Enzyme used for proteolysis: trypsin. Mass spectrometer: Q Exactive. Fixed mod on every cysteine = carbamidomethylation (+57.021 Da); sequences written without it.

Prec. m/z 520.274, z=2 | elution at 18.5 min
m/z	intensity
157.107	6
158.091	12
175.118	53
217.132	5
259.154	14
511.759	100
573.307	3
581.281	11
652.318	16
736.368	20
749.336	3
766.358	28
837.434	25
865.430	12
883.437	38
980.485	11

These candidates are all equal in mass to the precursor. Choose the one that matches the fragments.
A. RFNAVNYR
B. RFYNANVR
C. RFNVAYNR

B

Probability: 99%
Fragment assignments:
| m/z | ion |
|---|---|
| 511.759 | precursor-NH3++ |
| 175.118 | y(1) |
| 883.437 | y(7) |
| 766.358 | b(6) |
| 837.434 | a(7) |
| 736.368 | y(6) |
| 652.318 | b(5) |
| 865.430 | b(7) |
| 158.091 | y(1)-NH3 |
| 581.281 | b(4) |
| 157.107 | y(1)-H2O |
| 573.307 | y(5) |
| 749.336 | b(6)-NH3 |